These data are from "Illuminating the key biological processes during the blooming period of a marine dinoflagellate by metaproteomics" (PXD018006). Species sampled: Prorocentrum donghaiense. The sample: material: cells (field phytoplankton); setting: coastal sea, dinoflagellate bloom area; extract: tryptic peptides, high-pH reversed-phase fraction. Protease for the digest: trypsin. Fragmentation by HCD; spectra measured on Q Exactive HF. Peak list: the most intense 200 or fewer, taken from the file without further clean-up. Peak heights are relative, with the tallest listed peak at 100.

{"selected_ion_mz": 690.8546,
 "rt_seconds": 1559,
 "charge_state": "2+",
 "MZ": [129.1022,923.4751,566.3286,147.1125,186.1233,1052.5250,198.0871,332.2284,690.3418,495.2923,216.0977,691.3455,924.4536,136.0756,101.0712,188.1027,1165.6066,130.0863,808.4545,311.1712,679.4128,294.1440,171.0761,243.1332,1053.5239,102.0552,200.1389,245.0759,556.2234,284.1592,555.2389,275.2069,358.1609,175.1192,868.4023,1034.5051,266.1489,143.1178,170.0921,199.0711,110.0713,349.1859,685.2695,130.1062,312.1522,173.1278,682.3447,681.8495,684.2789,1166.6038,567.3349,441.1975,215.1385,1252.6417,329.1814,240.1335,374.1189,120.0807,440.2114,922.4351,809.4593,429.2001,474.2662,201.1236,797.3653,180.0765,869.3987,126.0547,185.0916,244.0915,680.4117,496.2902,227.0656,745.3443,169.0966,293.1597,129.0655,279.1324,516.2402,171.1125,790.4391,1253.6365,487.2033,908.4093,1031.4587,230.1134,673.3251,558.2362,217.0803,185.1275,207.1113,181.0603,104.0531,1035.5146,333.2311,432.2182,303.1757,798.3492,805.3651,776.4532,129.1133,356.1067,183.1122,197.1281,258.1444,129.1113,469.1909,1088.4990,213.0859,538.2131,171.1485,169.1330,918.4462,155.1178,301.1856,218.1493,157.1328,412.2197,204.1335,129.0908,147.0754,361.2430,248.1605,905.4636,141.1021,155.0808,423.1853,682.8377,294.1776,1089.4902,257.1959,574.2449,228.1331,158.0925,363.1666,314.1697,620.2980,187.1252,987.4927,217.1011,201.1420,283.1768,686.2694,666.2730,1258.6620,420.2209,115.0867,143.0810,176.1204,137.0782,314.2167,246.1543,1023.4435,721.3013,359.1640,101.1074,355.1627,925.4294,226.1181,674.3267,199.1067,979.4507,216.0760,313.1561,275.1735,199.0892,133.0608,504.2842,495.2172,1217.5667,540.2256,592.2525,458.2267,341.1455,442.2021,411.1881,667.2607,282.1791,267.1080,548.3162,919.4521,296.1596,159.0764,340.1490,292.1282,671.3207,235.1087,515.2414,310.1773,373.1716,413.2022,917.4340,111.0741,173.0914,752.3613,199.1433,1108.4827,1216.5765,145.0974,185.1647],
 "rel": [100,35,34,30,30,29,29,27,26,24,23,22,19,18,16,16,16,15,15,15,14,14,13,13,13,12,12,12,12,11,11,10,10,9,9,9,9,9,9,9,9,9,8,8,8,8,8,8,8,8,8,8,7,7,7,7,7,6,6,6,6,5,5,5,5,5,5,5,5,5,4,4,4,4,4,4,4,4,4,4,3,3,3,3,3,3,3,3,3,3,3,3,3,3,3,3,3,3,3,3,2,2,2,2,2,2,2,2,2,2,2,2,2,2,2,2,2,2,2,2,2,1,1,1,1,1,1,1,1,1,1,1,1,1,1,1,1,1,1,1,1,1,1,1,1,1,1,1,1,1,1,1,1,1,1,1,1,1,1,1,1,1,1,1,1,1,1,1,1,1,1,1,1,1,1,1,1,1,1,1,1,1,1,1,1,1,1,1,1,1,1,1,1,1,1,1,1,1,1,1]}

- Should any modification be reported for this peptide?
  Nope.

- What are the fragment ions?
  101.0712 [a1] | 101.1074 [imm. K] | 102.0552 [imm. E] | 129.1022 [y1-H2O] | 130.0863 [y1-NH3] | 136.0756 [imm. Y] | 137.0782 [imm. Y isotope] | 147.1125 [y1] | 157.1328 [int. IA-CO] | 173.1278 [int. SI-CO] | 183.1122 [int. SI-H2O] | 185.1275 [int. IA] | 186.1233 [int. GK] | 187.1252 [int. GK isotope] | 188.1027 [a2] | 198.0871 [b2-H2O] | 199.0711 [b2-NH3] | 199.0892 [b2-H2O isotope] | 201.1236 [int. SI] | 207.1113 [int. AY-CO] | 215.1385 [int. IE-CO] | 216.0977 [b2] | 217.0803 [int. ED-CO] | 217.1011 [b2 isotope] | 227.0656 [int. ED-H2O] | 235.1087 [int. AY] | 243.1332 [int. IE] | 245.0759 [int. ED] | 257.1959 [y2-H2O] | 275.2069 [y2] | 292.1282 [int. AYG] | 296.1596 [int. EIA-H2O] | 301.1856 [a3] | 311.1712 [b3-H2O] | 312.1522 [b3-NH3] | 313.1561 [b3-NH3 isotope] | 314.1697 [int. EIA] | 314.2167 [y3-H2O] | 329.1814 [b3] | 332.2284 [y3] | 333.2311 [y3 isotope] | 340.1490 [int. IED-H2O] | 349.1859 [int. YGK] | 356.1067 [int. EDE-H2O] | 358.1609 [int. IED] | 359.1640 [int. IED isotope] | 374.1189 [int. EDE] | 420.2209 [int. AYGK] | 429.2001 [int. DEIA] | 440.2114 [b4-H2O] | 441.1975 [b4-NH3] | 442.2021 [b4-NH3 isotope] | 458.2267 [b4] | 487.2033 [int. IEDE] | 495.2923 [y4] | 555.2389 [b5-H2O] | 556.2234 [b5-NH3] | 566.3286 [y5] | 567.3349 [y5 isotope] | 679.4128 [y6] | 680.4117 [y6 isotope] | 681.8495 [parent-H2O 2+] | 682.3447 [parent-NH3 2+] | 684.2789 [b6-H2O] | 685.2695 [b6-NH3] | 686.2694 [b6-NH3 isotope] | 790.4391 [y7-H2O] | 797.3653 [b7-H2O] | 798.3492 [b7-NH3] | 808.4545 [y7] | 809.4593 [y7 isotope] | 868.4023 [b8-H2O] | 869.3987 [b8-H2O isotope] | 905.4636 [y8-H2O] | 923.4751 [y8] | 1031.4587 [b9-H2O] | 1034.5051 [y9-H2O] | 1035.5146 [y9-H2O isotope] | 1052.5250 [y9] | 1053.5239 [y9 isotope] | 1165.6066 [y10] | 1166.6038 [y10 isotope] | 1216.5765 [b11-H2O] | 1217.5667 [b11-NH3] | 1252.6417 [y11] | 1253.6365 [y11 isotope]

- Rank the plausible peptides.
  QSIEDEIAYGKK
Certainty: 0.99
Alternatives: -